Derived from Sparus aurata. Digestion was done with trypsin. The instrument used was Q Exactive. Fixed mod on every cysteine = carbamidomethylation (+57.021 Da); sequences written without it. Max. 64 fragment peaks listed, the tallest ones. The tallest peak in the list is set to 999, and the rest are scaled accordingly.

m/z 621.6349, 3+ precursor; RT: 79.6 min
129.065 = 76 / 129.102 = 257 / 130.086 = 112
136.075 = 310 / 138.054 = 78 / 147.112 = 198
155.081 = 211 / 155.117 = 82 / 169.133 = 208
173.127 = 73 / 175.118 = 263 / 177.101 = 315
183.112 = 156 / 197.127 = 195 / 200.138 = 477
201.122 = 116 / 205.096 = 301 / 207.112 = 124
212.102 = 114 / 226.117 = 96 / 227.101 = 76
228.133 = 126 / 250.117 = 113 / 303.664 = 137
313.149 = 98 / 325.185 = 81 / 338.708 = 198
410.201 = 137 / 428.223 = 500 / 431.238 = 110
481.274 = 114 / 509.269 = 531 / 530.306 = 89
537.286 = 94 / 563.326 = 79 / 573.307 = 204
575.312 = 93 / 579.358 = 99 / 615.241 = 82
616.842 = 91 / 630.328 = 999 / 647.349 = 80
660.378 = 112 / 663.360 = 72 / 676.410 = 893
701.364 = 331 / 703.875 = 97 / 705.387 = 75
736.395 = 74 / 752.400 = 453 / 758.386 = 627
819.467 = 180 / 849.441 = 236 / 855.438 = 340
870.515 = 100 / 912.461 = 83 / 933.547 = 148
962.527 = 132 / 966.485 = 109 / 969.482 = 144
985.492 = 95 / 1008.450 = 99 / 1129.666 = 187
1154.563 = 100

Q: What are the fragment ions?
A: 175.118 y1 +R | 573.307 y5 | 630.328 y6 +G | 701.364 y7 +A | 758.386 y8 +G | 855.438 y9 +P | 428.223 y9++ | 912.461 y10 +G | 969.482 y11 +G | 1154.563 y14 +GGA | 205.096 b2 +GF | 1008.450 b12 | 177.101 a2 | 212.102 internal GGP | 226.117 internal PGA

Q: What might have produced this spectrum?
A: GFVGNSFGGAGGPGAGGNNIR
Confidence: 99%
Alternative assignments: n/a

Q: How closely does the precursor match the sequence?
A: The m/z should be 621.6346 in theory, so the error is +0.5 ppm.

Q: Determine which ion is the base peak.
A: m/z 630.328: y6, the last 6 residues (GGNNIR), charge 1+.